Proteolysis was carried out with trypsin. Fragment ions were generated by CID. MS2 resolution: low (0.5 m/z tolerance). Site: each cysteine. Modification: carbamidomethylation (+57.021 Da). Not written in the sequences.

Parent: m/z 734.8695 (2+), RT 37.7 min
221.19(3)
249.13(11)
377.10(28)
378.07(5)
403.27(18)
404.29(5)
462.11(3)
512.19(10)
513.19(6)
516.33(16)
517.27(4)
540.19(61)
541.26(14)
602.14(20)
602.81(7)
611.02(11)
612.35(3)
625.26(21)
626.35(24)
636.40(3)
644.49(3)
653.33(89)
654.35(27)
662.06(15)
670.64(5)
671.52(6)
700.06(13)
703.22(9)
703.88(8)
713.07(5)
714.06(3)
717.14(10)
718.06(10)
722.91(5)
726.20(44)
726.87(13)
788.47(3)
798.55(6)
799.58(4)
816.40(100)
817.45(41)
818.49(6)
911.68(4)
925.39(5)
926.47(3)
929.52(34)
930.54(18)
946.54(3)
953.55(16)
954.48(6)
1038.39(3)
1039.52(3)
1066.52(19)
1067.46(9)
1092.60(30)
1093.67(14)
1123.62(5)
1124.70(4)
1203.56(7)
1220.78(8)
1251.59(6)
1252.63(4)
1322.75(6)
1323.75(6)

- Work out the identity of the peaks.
  403.27 = y4, 516.33 = y5, 816.40 = y7, 929.52 = y8, 1092.60 = y9, 1220.78 = y10, 611.02 = y10++, 249.13 = b2, 377.10 = b3, 540.19 = b4, 953.55 = b7, 1066.52 = b8, 1123.62 = b9, 1251.59 = b10, 626.35 = b10++, 1322.75 = b11, 662.06 = b11++, 1203.56 = y10-NH3, 221.19 = a2, 512.19 = a4, 625.26 = a5, 788.47 = a6, 925.39 = a7, 653.33 = b5 or y6, 726.20 = parent-H2O++, 378.07 = b3 iso1, 404.29 = y4 iso1, 517.27 = y5 iso1, 541.26 = b4 iso1, 817.45 = y7 iso1, 930.54 = y8 iso1, 954.48 = b7 iso1, 1067.46 = b8 iso1, 1093.67 = y9 iso1, 1124.70 = b9 iso1, 1252.63 = b10 iso1, 1323.75 = b11 iso1

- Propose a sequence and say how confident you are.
  [Gln->pyro-Glu]-QHQYIYHIGQAK, secure

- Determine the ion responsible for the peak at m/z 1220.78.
  m/z: 1220.78 | Ion: y10 | Description: the last 10 residues (QYIYHIGQAK), charge 1+

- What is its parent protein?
  Uncharacterized protein (NWMN_2348, A0A0H3KAA6), residues 163 to 174.